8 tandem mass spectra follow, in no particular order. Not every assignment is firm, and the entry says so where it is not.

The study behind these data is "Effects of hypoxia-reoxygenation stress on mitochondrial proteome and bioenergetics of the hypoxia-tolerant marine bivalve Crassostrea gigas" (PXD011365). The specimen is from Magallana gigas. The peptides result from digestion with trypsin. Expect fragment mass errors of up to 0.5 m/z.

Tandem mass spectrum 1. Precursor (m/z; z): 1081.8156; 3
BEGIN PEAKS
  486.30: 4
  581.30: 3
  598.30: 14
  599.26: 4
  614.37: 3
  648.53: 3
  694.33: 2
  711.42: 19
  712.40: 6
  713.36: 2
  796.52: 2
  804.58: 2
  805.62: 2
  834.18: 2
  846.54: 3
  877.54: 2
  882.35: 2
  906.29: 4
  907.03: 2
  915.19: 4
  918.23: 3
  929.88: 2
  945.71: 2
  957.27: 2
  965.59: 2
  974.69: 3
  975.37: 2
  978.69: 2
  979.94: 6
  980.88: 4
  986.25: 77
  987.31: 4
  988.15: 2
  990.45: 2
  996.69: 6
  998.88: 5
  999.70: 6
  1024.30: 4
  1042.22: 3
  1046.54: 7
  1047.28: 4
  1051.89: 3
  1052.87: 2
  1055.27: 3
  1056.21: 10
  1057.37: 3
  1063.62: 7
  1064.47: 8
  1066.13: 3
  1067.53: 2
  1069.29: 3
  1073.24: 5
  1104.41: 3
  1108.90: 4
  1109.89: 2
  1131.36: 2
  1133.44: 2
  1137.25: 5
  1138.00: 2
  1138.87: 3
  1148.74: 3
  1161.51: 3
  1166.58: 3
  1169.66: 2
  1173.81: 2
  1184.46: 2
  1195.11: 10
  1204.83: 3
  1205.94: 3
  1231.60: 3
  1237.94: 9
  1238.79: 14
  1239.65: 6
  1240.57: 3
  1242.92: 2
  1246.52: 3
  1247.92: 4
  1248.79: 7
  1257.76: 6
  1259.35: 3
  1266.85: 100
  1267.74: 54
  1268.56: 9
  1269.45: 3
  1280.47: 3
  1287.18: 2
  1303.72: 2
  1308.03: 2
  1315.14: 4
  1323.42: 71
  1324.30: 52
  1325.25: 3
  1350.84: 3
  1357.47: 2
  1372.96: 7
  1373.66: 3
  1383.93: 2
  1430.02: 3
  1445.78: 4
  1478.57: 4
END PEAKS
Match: DGDPNVIGSDYIN(+0.98)ANFITMDEDSSADPNKK
Assignment confidence: tentative
Not ruled out: DGDPNVIGSDYINAN(+0.98)FITMDEDSSADPNKK, doubtful
Interpreted peaks (top candidate): 1266.85: y23^2+, 986.25: y27^3+, 1323.42: y24^2+, 711.42: b7, 598.30: b6, 1238.79: y22^2+, 1195.11: y21^2+, 1056.21: y19^2+, 712.40: b7 M+1, 599.26: b6 M+1, 486.30: y4, 1246.52: b12, 846.54: y8, 1133.44: b11

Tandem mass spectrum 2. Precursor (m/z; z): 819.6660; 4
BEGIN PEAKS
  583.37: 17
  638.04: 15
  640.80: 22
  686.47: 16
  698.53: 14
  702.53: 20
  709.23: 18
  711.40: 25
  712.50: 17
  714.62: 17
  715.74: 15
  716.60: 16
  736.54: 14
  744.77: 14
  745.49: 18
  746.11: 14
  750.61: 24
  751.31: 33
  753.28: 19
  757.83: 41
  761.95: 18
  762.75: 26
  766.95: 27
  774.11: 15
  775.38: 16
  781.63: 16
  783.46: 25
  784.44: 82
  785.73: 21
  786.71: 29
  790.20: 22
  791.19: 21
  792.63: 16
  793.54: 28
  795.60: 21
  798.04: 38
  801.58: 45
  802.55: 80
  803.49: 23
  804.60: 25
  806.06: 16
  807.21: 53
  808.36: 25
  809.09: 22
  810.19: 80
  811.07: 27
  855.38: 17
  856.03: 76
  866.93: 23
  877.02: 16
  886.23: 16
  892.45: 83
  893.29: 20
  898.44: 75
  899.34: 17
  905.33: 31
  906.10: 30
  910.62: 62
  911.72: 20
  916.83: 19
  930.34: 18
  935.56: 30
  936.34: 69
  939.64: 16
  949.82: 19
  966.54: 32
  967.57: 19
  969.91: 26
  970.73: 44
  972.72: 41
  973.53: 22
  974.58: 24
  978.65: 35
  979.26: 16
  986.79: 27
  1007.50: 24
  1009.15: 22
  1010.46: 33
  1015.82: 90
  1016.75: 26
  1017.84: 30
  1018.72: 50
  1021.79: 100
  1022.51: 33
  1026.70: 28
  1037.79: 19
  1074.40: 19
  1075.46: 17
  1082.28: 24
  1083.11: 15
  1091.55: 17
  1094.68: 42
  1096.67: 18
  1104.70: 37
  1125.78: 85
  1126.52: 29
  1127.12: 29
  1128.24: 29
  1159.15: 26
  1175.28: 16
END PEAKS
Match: VIEQLQTNVSQSQSEISEHVTKLEEYQK at M+1
Assignment confidence: fairly confident
Not ruled out: VIEQLQTN(+0.98)VSQSQSEISEHVTKLEEYQK, doubtful
PTMs: none
Interpreted peaks (top candidate): 1021.79: y26^3+, 1125.78: y19^2+, 910.62: y15^2+, 978.65: y25^3+, 1017.84: y17^2+, 711.40: b6, 974.58: y16^2+, 1082.28: y18^2+, 866.93: y14^2+, 583.37: b5, 1175.28: y20^2+

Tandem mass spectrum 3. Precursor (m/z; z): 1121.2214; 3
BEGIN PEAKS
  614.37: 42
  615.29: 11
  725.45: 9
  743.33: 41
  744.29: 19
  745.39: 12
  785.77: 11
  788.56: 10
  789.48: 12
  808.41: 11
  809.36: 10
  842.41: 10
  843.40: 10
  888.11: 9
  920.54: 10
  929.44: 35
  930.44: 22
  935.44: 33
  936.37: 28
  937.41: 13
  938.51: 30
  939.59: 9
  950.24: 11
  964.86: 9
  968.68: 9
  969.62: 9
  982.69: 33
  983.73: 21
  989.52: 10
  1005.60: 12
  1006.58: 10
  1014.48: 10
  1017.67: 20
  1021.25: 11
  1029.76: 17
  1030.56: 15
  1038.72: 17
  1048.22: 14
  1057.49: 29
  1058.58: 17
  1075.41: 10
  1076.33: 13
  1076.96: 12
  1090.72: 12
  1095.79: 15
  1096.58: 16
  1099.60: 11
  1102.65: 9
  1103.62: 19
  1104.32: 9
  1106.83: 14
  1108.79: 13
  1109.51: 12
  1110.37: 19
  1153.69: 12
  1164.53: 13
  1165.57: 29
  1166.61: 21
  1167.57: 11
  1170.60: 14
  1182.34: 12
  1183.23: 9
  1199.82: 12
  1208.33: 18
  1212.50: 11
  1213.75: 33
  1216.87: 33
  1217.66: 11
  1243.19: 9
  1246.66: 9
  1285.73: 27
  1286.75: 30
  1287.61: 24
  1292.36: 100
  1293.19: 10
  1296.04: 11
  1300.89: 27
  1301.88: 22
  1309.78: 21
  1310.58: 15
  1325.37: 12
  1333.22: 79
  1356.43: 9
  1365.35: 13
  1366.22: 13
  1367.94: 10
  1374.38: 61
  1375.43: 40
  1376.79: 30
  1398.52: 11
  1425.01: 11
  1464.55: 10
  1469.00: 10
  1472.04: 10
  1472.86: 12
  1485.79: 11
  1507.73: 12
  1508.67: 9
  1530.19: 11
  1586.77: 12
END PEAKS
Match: VREQFQFPQNN(+0.98)LC(+57.02)ITSIDIQSVEPVDQR
Assignment confidence: tentative
Not ruled out: VREQFQFPQN(+0.98)NLC(+57.02)ITSIDIQSVEPVDQR, doubtful; VREQFQFPQ(+0.98)NNLC(+57.02)ITSIDIQSVEPVDQR, doubtful; VREQFQ(+0.98)FPQNNLC(+57.02)ITSIDIQSVEPVDQR, doubtful
Interpreted peaks (top candidate): 1374.38: b23^2+, 614.37: y5, 743.33: y6, 929.44: y8, 1216.87: b20^2+, 982.69: b16^2+, 935.44: b7, 1057.49: y9, 1165.57: y20^2+, 1285.73: y11, 744.29: y6 M+1, 1058.58: y9 M+1, 1096.58: b18^2+, 1170.60: y10, 1586.77: y14, 1472.86: b25^2+, 615.29: y5 M+1, 1485.79: y13, 1530.19: b26^2+, 1014.48: b8-H2O, 842.41: y7

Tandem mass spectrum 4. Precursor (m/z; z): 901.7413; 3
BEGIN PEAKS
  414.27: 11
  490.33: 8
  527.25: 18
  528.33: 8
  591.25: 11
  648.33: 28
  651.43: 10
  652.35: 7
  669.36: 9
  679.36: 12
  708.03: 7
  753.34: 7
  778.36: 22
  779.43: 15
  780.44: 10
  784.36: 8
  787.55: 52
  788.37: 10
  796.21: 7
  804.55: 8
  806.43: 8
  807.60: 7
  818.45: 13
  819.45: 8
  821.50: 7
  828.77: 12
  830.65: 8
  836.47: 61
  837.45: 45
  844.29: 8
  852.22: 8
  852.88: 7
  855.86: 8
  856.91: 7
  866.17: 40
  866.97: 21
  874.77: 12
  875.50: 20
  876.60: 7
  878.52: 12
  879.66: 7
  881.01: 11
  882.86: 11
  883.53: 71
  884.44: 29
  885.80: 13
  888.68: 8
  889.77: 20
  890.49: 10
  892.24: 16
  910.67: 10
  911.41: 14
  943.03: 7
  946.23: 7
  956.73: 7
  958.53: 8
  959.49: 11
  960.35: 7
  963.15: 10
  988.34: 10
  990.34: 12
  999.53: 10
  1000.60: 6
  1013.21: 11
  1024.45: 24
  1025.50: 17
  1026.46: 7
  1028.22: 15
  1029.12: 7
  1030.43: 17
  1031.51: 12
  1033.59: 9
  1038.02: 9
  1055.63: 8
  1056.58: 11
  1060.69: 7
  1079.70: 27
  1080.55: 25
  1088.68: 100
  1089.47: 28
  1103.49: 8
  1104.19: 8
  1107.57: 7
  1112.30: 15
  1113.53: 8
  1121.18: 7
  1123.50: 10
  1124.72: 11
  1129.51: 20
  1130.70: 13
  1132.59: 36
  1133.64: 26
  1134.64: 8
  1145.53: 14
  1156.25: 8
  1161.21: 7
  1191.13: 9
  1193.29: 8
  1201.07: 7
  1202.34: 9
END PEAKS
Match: LWNLPC(+57.02)VFVC(+57.02)ENN(+0.98)GYGMGTSVER
Assignment confidence: leaning
Not ruled out: LWNLPC(+57.02)VFVC(+57.02)EN(+0.98)NGYGMGTSVER, doubtful
Interpreted peaks (top candidate): 1088.68: y19^2+, 883.53: b7, 836.47: y8, 787.55: y14^2+, 884.44: b7 M+1, 648.33: y6, 1129.51: b9, 527.25: b4, 1030.43: b8, 1145.53: y20^2+, 1130.70: b9 M+1, 1031.51: b8 M+1, 591.25: y5, 414.27: b3, 1056.58: y10, 999.53: y9, 963.15: b16^2+, 528.33: b4 M+1, 490.33: y4, 784.36: b6, 1107.57: b19^2+, 852.88: b14^2+, 708.03: y13^2+, 1000.60: y9 M+1

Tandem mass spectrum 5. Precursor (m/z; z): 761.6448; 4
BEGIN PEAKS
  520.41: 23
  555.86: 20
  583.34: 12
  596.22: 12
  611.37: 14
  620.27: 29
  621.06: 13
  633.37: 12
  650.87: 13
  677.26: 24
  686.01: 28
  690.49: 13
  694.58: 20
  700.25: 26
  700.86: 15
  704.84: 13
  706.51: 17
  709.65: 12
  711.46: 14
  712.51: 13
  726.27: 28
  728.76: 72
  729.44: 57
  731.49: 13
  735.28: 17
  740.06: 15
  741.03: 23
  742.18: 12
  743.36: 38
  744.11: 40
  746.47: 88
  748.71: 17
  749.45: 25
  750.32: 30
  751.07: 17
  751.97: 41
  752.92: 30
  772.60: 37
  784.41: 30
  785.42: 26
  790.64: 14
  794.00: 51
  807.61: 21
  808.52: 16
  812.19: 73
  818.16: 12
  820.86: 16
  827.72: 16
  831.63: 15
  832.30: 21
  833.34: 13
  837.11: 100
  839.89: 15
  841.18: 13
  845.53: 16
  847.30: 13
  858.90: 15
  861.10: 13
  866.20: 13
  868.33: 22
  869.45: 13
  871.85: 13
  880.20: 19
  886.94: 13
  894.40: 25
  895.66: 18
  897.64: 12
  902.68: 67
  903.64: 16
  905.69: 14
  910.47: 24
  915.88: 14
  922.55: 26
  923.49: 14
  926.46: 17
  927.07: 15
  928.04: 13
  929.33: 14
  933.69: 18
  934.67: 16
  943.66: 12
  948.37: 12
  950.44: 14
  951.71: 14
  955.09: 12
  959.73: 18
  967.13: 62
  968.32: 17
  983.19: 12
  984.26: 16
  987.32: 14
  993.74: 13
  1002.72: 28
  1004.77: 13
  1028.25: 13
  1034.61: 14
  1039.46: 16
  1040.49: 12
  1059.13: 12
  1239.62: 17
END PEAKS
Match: LLDLQQSQLAEMESGVNYLAQTVNIHK at M+1
Assignment confidence: confident
PTMs: none
Interpreted peaks: 837.11: y15^2+, 728.76: y13^2+, 902.68: y16^2+, 967.13: y17^2+, 794.00: b14^2+, 772.60: y14^2+, 1002.72: y18^2+, 910.47: y8, 1239.62: b11, 926.46: b8, 1039.46: b9, 711.46: y6 or b6, 1059.13: y19^2+, 583.34: b5, 1040.49: b9 M+1

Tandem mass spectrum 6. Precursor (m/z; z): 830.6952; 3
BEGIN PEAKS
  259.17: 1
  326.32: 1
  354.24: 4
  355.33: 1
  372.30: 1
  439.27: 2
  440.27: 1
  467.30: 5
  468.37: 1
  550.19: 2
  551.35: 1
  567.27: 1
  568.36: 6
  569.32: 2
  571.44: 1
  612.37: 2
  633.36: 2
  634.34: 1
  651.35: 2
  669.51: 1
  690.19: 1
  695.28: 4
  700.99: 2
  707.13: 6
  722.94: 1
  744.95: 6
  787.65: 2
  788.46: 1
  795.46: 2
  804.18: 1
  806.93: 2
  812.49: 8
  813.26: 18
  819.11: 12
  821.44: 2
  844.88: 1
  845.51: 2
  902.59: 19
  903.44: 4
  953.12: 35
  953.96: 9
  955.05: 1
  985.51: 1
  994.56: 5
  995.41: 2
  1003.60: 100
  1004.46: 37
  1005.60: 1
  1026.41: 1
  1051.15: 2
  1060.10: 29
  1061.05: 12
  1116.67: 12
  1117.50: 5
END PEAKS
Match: EEIITTDDEDTSN(+0.98)NNSVSGSHPK
Assignment confidence: tentative
Not ruled out: EEIITTDDEDTSNNN(+0.98)SVSGSHPK, doubtful; EEIITTDDEDTSNN(+0.98)NSVSGSHPK, doubtful
Interpreted peaks (top candidate): 1003.60: y19^2+, 953.12: y18^2+, 1060.10: y20^2+, 902.59: y17^2+, 1116.67: y21^2+, 568.36: b5-H2O, 744.95: y21^3+, 707.13: y20^3+, 467.30: b4-H2O, 994.56: y19-H2O^2+, 354.24: b3-H2O, 569.32: b5-H2O M+1, 355.33: b3-H2O M+1

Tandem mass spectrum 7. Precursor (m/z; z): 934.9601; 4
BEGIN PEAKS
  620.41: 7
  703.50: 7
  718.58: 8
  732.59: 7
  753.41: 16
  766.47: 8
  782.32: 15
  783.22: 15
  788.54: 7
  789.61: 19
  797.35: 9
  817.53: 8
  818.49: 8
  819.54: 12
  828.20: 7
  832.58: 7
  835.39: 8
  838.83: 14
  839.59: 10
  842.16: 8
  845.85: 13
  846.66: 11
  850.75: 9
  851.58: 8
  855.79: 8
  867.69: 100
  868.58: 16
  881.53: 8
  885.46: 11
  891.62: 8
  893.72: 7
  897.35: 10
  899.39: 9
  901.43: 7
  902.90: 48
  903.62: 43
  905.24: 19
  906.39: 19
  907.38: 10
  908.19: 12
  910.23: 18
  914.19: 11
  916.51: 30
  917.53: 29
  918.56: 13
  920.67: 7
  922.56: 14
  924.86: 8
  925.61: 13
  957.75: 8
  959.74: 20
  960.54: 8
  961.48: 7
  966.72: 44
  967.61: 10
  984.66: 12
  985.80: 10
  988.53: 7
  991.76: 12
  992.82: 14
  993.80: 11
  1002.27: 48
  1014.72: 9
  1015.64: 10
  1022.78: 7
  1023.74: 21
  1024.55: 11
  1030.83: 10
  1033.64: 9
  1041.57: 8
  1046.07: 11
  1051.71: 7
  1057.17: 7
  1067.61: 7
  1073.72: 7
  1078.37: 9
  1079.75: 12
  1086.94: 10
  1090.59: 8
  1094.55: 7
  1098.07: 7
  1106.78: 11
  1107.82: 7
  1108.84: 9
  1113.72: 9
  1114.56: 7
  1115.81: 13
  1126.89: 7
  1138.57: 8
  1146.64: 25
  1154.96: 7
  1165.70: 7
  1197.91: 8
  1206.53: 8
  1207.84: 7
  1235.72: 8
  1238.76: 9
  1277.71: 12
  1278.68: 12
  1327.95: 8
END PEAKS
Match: DAILDGTHPVTQEEAIQLAGIQAHIQFGDYNENK at M+1
Assignment confidence: fairly confident
PTMs: none
Interpreted peaks: 867.69: y15^2+, 1002.27: b19^2+, 902.90: y16^2+, 966.72: b18^2+ or b27^3+, 1023.74: y18^2+, 959.74: y17^2+, 789.61: b15^2+, 910.23: b17^2+, 782.32: y6, 1115.81: y20^2+, 1030.83: b20^2+

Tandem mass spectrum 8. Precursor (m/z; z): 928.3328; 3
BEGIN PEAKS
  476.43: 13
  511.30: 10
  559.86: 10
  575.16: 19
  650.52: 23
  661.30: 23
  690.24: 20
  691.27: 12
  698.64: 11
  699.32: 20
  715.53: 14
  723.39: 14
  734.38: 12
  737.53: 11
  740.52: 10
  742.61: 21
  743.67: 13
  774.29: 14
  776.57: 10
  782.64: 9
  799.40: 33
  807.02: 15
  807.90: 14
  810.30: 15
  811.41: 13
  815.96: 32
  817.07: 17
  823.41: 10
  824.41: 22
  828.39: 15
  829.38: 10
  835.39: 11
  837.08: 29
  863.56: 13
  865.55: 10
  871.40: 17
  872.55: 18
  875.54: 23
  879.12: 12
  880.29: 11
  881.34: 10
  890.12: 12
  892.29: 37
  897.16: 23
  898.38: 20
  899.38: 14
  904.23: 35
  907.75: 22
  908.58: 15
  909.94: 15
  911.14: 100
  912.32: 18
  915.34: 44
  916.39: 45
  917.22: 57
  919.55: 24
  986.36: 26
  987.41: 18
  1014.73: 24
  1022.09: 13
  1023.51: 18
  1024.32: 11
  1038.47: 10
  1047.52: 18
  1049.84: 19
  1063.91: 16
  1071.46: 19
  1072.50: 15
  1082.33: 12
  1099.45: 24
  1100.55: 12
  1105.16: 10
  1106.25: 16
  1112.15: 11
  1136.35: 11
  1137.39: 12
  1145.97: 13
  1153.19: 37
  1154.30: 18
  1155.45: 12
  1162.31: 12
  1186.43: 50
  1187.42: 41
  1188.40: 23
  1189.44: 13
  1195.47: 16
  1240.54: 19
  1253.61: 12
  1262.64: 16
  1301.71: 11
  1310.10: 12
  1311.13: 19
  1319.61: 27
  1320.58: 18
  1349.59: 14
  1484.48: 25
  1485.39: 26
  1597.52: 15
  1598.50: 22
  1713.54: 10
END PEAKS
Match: C(+57.02)DGQNDC(+57.02)GDMSDEIDC(+57.02)SSSC(+71.04)SELK
Assignment confidence: leaning
Interpreted peaks: 911.14: y8, 1186.43: y10, 1187.42: y10 M+1, 1153.19: b10, 799.40: b14^2+, 815.96: y14^2+, 1485.39: b13 M+1, 1484.48: b13, 650.52: y11^2+ or y5, 824.41: y7, 690.24: b6, 1071.46: y9, 1240.54: b11, 575.16: b5, 1047.52: y18^2+, 1154.30: b10 M+1, 912.32: y8 M+1, 1262.64: b22^2+, 1072.50: y9 M+1, 1597.52: b14, 476.43: y4, 737.53: y6, 1136.35: b10-NH3, 1105.16: y19^2+